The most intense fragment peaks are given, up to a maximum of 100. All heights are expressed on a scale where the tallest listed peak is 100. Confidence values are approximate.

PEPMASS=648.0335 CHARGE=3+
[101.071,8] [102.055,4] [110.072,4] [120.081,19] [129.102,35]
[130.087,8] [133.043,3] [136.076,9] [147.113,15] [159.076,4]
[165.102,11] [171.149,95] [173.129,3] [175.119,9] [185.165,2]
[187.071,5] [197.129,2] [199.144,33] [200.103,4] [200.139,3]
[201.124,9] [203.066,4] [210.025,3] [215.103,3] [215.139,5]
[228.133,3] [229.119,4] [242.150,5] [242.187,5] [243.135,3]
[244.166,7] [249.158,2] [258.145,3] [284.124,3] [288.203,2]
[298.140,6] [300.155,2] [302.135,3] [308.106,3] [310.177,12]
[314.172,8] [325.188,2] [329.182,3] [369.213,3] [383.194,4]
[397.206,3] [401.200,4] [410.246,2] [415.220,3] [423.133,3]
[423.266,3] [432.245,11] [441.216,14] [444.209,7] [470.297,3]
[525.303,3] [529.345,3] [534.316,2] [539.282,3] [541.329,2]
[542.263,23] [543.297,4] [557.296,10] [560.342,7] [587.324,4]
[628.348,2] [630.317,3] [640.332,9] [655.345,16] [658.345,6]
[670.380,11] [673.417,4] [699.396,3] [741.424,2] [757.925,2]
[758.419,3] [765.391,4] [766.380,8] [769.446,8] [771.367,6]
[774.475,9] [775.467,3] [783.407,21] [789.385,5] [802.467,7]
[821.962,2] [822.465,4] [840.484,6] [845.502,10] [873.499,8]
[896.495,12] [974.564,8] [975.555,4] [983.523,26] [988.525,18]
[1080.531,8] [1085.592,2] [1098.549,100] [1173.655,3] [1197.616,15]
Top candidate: DALKEIVAQEATLKGVEK
Confidence: firm, 99%
Monoisotopic mass: 1941.0783 Da | Backbone bonds with an ion: 14 of 17 | Protein match: Thymosin beta (DPMN_113171, A0A9D4KH13) | Location: 134-151 | Order not shown by the fragments: D1-A2, G15-E17
Fragment matches: 147.113 -> y1, 432.245 -> y4, 560.342 -> y5, 673.417 -> y6, 774.475 -> y7, 845.502 -> y8, 423.266 -> y8^2, 974.564 -> y9, 1173.655 -> y11, 587.324 -> y11^2, 757.925 -> y14^2, 821.962 -> y15^2, 187.071 -> b2, 300.155 -> b3, 557.296 -> b5, 670.380 -> b6, 769.446 -> b7, 840.484 -> b8, 129.102 -> y1-H2O, 130.087 -> y1-NH3, 258.145 -> y2-H2O, 415.220 -> y4-NH3, 1085.592 -> y10-NH3, 543.297 -> y10-NH3^2, 628.348 -> y12-NH3^2, 410.246 -> b4-H2O, 539.282 -> b5-H2O, 822.465 -> b8-H2O, 159.076 -> a2, 101.071 -> Q immonium, 102.055 -> E immonium
Likely co-fragmented peptide: VVDSLQLTMYK, charge 2, m/z 648.85; its peaks: 199.144 -> b2, 310.177 -> y2, 314.172 -> b3, 441.216 -> y3, 542.263 -> y4, 655.345 -> y5, 783.407 -> y6, 896.495 -> y7, 983.523 -> y8, 1098.549 -> y9, 1197.616 -> y10

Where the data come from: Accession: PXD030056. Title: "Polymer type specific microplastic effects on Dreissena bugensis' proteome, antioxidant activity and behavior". The sample derives from Dreissena rostriformis bugensis. Experimental condition: material: digestive gland. Peptides were generated by digestion with trypsin. The mass spectrometer used for acquisition was Q Exactive HF-X.